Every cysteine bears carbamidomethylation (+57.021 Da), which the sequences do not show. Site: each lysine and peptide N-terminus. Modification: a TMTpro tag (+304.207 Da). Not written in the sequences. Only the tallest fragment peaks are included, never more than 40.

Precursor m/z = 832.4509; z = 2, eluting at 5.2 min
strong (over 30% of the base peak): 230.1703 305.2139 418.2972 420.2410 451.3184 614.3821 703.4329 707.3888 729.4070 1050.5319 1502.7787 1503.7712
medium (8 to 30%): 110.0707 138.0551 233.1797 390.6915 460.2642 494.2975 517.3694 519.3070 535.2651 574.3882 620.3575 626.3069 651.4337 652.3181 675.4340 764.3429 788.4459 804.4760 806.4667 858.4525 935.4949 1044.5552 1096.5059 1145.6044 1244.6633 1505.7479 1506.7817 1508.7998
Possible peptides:
  DVTSVEDYK (0.99)
Modified residues: only the fixed ones; Calculated monoisotopic mass: 1662.8962 Da; Precursor mass error: -5.4 ppm; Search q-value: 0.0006; Protein match: T-complex protein 1 subunit epsilon (CCT5, P48643); Neutral mass: 1662.887 Da; Termini: one end was not made by the enzyme
Identified fragments: intact tag (305.2139), b1 (420.2410), y1 (451.3184), b2 (519.3070), y2 (614.3821), b3 (620.3575), b4 (707.3888), y3 (729.4070), b5-H2O (788.4459), b5 (806.4667), y4 (858.4525), b6 (935.4949), y6 (1044.5552), b7 (1050.5319), y7 (1145.6044), y8 (1244.6633)

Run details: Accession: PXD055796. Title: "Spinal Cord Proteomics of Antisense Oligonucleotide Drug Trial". The analysed material came from Homo sapiens. Recorded for this sample: run type: fraction series; material: spinal cord tissue; extract: high-pH reversed-phase peptide fraction; fraction: 55. Enzyme: trypsin. Instrument: Orbitrap Astral, HCD.